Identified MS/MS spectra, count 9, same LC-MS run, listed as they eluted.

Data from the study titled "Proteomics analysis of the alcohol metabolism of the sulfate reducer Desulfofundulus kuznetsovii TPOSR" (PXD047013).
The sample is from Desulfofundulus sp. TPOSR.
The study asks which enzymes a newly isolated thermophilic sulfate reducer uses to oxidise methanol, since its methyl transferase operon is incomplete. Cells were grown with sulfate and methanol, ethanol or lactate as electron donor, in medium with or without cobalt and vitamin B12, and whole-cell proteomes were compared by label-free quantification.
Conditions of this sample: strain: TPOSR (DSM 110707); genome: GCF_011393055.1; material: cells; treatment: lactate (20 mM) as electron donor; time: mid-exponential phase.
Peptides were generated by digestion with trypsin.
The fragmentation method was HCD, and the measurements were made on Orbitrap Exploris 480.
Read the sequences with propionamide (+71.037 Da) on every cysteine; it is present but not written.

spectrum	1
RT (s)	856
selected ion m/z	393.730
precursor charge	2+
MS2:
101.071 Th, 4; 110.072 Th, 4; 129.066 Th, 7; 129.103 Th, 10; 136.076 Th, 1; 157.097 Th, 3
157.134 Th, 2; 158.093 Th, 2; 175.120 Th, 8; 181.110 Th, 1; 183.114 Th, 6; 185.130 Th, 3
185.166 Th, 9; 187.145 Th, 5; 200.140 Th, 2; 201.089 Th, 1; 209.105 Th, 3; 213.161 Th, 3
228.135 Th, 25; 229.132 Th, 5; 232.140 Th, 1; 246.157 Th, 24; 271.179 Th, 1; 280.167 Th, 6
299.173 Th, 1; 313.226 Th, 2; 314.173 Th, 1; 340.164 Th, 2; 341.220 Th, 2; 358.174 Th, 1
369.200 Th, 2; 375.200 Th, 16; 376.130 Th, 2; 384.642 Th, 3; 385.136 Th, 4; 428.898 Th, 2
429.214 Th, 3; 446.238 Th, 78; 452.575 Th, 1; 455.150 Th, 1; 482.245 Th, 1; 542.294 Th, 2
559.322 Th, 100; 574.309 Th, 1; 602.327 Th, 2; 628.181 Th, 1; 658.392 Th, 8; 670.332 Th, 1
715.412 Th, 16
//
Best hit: AGVLAEAR 99%
Fragment assignments: [(559.322, "y5"), (446.238, "y4"), (228.135, "b3"), (246.157, "y2"), (375.200, "y3"), (715.412, "y7"), (129.103, "internal GV-CO"), (185.166, "internal VL-CO"), (658.392, "y6"), (175.120, "y1"), (129.066, "b2"), (280.167, "y5++"), (229.132, "y2-NH3"), (101.071, "a2"), (185.130, "internal LA"), (213.161, "internal VL"), (429.214, "y4-NH3"), (157.097, "internal GV"), (313.226, "a4"), (542.294, "y5-NH3"), (157.134, "internal LA-CO"), (200.140, "a3"), (341.220, "b4"), (158.093, "y1-NH3"), (314.173, "internal LAE"), (201.089, "internal AE"), (358.174, "y3-NH3")]

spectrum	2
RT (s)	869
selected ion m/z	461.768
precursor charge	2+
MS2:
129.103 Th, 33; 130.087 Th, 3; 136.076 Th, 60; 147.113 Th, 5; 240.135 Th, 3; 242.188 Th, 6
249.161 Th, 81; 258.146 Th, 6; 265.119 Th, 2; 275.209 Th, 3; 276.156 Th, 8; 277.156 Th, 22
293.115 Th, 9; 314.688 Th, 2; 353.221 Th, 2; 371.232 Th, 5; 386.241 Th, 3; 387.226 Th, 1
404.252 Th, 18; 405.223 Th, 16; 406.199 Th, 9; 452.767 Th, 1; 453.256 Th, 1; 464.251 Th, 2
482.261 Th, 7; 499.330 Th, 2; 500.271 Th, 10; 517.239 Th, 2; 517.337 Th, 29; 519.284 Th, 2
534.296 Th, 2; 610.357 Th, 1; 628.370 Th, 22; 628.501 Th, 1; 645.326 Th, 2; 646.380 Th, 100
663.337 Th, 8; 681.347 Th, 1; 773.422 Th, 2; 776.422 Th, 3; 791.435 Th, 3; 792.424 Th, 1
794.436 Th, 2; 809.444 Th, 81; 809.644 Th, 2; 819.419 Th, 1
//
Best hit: LYELKEK 99%
Fragment assignments: [(646.380, "y5"), (249.161, "a2"), (809.444, "y6"), (136.076, "imm Y"), (129.103, "y1-H2O"), (517.337, "y4"), (628.370, "y5-H2O"), (277.156, "b2"), (404.252, "y3"), (405.223, "y6++"), (500.271, "internal ELKE"), (293.115, "internal YE"), (406.199, "b3"), (276.156, "y2"), (242.188, "internal LK"), (258.146, "y2-H2O"), (371.232, "internal ELK"), (147.113, "y1"), (130.087, "y1-NH3"), (791.435, "y6-H2O"), (386.241, "y3-H2O"), (776.422, "b6"), (534.296, "internal YELK"), (353.221, "internal ELK-H2O"), (265.119, "internal YE-CO"), (314.688, "y5-H2O++"), (499.330, "y4-H2O"), (519.284, "b4"), (453.256, "precursor-NH3++"), (452.767, "precursor-H2O++"), (792.424, "y6-NH3"), (387.226, "y3-NH3")]

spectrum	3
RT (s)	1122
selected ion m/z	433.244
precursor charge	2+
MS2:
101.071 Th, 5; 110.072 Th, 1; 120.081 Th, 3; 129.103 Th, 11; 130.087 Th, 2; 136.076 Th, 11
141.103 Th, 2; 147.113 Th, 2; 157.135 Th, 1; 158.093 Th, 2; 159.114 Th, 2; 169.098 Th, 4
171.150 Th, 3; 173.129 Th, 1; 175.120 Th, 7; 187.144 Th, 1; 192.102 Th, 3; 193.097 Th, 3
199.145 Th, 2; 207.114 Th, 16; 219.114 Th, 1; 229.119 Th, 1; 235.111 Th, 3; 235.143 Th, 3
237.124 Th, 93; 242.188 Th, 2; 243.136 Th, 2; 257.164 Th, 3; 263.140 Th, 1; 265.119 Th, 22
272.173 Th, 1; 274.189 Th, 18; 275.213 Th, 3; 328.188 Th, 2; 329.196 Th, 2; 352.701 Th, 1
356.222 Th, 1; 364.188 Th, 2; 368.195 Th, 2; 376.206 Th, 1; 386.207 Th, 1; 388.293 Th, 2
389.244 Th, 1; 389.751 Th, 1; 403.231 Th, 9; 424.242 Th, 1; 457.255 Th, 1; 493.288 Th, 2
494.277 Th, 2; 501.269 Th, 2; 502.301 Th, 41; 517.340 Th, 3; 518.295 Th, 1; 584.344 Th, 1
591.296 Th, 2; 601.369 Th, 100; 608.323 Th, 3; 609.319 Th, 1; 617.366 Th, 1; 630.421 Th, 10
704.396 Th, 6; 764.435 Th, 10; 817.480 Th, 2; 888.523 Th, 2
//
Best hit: TYVVEVR 99%
Fragment assignments: [(601.369, "y5"), (237.124, "a2"), (502.301, "y4"), (265.119, "b2"), (274.189, "y2"), (136.076, "imm Y"), (764.435, "y6"), (403.231, "y3"), (175.120, "y1"), (235.143, "internal YV-CO"), (257.164, "y2-NH3"), (171.150, "internal VV-CO"), (364.188, "b3"), (199.145, "internal VV"), (328.188, "internal VVE"), (158.093, "y1-NH3"), (584.344, "y5-NH3"), (263.140, "internal YV"), (229.119, "internal VE"), (386.207, "y3-NH3"), (424.242, "precursor-H2O++")]

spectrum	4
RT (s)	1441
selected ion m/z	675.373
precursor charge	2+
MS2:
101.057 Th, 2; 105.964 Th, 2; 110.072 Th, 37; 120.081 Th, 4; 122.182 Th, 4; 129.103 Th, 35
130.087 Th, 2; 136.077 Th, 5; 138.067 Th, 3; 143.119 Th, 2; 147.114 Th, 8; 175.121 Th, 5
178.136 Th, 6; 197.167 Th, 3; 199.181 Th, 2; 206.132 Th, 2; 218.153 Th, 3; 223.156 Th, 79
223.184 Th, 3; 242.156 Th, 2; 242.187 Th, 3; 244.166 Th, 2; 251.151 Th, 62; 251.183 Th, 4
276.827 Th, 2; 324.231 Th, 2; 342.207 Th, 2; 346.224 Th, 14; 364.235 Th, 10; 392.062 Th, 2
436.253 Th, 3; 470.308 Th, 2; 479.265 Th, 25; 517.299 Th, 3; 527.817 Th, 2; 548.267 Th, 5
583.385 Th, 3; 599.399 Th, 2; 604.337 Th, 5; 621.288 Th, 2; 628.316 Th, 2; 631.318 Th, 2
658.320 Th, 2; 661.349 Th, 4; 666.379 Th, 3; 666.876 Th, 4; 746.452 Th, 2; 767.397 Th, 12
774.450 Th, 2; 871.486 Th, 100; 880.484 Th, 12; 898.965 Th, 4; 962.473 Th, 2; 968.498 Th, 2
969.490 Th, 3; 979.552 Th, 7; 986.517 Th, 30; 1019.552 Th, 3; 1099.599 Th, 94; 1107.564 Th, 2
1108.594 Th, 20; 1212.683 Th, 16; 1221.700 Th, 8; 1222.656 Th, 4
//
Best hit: HIIDPIIQACR 99%
Fragment assignments: [(871.486, "y7"), (1099.599, "y9"), (223.156, "a2"), (251.151, "b2"), (110.072, "imm H"), (986.517, "y8"), (479.265, "b4"), (1212.683, "y10"), (346.224, "b3-H2O"), (364.235, "b3"), (175.121, "y1"), (548.267, "y4"), (661.349, "y5"), (969.490, "y8-NH3"), (342.207, "internal IID"), (324.231, "internal PII"), (968.498, "y8-H2O")]
Further peaks fit a co-eluting peptide: KIEVIYSGELAK, 2+, precursor 675.39. Ions: y1 147.114, y2 218.153, b2 242.187, y5 517.299, b5 583.385, y6 604.337, b6 746.452, y7 767.397, y8 880.484, y9 979.552, b9 1019.552, y10 1108.594

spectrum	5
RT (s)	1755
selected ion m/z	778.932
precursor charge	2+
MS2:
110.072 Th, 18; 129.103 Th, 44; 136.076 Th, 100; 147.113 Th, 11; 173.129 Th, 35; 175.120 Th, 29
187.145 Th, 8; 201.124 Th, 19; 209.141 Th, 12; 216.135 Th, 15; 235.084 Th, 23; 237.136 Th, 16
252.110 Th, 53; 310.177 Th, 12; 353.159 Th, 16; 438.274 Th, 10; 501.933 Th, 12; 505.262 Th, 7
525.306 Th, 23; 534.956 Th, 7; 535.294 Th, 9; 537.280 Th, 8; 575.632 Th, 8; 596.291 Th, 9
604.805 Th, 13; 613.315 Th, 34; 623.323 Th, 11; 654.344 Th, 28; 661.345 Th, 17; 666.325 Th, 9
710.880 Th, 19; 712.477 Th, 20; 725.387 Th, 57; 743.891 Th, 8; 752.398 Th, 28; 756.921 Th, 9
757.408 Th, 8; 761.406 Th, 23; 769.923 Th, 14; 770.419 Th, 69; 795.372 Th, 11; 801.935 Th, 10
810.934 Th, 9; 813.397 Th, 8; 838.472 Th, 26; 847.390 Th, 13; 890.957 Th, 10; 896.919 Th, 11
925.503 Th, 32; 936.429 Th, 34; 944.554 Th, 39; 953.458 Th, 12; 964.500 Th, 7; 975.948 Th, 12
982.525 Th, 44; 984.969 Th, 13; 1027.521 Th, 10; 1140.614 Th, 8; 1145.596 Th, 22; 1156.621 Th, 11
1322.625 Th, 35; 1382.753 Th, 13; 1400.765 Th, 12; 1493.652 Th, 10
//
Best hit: RLMPDAEITIIER 99%
Fragment assignments: [(770.419, "precursor-NH3++"), (944.554, "y8"), (613.315, "b5"), (175.120, "y1"), (769.923, "precursor-H2O++"), (1382.753, "b12"), (1400.765, "y12"), (795.372, "b7-H2O"), (1156.621, "y10"), (1027.521, "b9"), (596.291, "b5-NH3"), (1140.614, "b10"), (813.397, "b7"), (505.262, "b9-H2O++")]

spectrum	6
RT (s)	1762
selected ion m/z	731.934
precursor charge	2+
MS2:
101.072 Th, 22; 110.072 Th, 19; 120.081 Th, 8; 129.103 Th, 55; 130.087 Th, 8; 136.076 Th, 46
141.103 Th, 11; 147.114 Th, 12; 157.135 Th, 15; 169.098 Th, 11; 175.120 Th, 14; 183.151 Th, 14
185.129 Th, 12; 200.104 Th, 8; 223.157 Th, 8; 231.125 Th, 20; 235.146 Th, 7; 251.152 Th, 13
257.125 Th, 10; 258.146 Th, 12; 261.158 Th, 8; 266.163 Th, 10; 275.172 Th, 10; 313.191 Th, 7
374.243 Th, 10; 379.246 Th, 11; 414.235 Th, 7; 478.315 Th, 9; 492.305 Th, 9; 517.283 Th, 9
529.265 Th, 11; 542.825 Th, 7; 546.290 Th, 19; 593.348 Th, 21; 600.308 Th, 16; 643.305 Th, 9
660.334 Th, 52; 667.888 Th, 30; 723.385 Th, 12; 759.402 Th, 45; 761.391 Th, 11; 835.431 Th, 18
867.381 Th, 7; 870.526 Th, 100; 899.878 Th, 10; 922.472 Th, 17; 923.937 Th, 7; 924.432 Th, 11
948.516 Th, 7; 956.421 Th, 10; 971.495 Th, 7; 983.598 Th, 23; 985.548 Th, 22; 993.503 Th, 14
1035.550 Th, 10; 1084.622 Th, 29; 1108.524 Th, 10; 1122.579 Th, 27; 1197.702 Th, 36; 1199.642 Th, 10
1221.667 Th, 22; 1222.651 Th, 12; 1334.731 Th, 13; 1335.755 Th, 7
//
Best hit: KHLVDPFPLLQR 99%
Fragment assignments: [(870.526, "y7"), (1197.702, "y10"), (667.888, "y11++"), (1084.622, "y9"), (101.072, "imm Q"), (985.548, "y8"), (593.348, "b5"), (110.072, "imm H"), (175.120, "y1"), (379.246, "b3"), (266.163, "b2"), (478.315, "b4"), (120.081, "imm F")]
Further peaks fit a co-eluting peptide: LAQQMVKDGLDAYVNGDVQK, 3+, precursor 731.38. Ions: y1 147.114, b2 185.129, y2 275.172, b3 313.191, y3 374.243, y5 546.290, y6 660.334, y7 759.402, y8 922.472, y9 993.503

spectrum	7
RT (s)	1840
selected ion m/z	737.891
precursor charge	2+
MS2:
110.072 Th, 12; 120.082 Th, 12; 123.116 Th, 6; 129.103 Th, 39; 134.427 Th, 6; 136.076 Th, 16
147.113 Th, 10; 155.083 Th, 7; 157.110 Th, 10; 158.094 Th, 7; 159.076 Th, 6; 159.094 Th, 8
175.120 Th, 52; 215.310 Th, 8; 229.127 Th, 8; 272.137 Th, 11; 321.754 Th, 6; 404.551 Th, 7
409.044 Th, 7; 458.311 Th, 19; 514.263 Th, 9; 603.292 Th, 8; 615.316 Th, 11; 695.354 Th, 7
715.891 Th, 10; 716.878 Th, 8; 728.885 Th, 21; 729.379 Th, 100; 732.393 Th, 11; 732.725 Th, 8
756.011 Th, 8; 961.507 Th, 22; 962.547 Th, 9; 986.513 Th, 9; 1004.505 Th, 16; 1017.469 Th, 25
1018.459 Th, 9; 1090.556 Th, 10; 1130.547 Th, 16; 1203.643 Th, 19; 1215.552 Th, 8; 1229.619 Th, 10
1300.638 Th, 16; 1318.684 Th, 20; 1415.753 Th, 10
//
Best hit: RDLETWSELVAR 99%
Fragment assignments: [(729.379, "precursor-NH3++"), (175.120, "y1"), (1017.469, "b8"), (961.507, "y8"), (728.885, "precursor-H2O++"), (1318.684, "y11"), (1203.643, "y10"), (458.311, "y4"), (1130.547, "b9"), (272.137, "b2"), (615.316, "b5"), (157.110, "y1-H2O"), (1229.619, "b10"), (1090.556, "y9"), (514.263, "b4"), (229.127, "y2-NH3"), (159.094, "imm W"), (158.094, "y1-NH3")]

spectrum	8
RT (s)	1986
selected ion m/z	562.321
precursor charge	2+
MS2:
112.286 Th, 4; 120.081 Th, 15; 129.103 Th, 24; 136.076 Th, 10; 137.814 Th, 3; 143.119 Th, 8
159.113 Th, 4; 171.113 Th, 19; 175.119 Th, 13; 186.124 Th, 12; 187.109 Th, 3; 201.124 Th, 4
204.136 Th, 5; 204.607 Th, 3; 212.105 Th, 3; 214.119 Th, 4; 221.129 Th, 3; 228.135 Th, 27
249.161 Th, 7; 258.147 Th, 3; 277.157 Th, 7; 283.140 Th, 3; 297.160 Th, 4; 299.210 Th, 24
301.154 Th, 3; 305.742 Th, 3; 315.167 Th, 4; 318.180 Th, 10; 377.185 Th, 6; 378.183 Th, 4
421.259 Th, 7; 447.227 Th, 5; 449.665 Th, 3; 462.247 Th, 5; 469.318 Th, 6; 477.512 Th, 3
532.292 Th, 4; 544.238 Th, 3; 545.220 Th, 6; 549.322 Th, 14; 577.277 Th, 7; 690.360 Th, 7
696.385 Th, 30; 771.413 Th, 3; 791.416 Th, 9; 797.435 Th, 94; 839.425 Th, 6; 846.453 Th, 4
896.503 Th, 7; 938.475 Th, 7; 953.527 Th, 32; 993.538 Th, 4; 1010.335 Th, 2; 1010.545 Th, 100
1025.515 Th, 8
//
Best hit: IGGVTFQFVR 99%
Fragment assignments: [(1010.545, "y9"), (797.435, "y6"), (953.527, "y8"), (696.385, "y5"), (228.135, "b3"), (171.113, "b2"), (120.081, "imm F"), (549.322, "y4"), (175.119, "y1"), (143.119, "a2"), (421.259, "y3"), (896.503, "y7"), (377.185, "internal TFQ"), (315.167, "internal GGVT"), (532.292, "y4-NH3"), (201.124, "internal VT"), (214.119, "internal GGV"), (258.147, "internal GVT")]

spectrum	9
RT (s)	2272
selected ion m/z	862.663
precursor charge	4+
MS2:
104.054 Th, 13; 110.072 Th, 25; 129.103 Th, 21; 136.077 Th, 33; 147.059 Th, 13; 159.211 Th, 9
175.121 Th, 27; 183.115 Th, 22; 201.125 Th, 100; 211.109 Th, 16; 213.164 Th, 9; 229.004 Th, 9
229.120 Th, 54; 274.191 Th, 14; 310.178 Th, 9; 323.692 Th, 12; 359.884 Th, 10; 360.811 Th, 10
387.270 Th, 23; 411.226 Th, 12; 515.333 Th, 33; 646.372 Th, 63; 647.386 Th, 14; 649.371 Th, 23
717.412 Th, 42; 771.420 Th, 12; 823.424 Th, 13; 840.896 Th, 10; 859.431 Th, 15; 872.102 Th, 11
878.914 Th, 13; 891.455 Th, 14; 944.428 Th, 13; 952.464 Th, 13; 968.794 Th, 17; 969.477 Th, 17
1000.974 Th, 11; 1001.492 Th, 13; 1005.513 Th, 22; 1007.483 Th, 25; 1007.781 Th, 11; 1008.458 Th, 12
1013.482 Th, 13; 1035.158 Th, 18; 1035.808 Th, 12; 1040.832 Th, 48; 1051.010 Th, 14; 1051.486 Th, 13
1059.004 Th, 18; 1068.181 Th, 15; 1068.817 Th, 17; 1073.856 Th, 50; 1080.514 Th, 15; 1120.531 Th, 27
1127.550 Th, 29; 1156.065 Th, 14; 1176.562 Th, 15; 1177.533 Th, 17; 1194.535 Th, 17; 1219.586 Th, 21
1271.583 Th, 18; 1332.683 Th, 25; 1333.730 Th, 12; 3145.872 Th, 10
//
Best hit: EVVTDMAREYPDVEVNHMLVDNCAMQLVR 99%
Fragment assignments: [(201.125, "a2"), (646.372, "y5"), (229.120, "b2"), (1073.856, "y27+++"), (1040.832, "y26+++"), (717.412, "y6"), (515.333, "y4"), (136.077, "imm Y"), (1127.550, "y19++"), (1120.531, "y9"), (175.121, "y1"), (1332.683, "y11"), (110.072, "imm H"), (387.270, "y3"), (1005.513, "y8"), (1219.586, "y10"), (968.794, "y24+++"), (1177.533, "b10-NH3"), (1194.535, "b10"), (211.109, "b2-H2O"), (1176.562, "b10-H2O"), (1156.065, "b20-NH3++"), (274.191, "y2"), (891.455, "y7"), (1013.482, "b9-H2O"), (104.054, "imm M"), (323.692, "y5++"), (411.226, "b4-H2O"), (310.178, "b3-H2O")]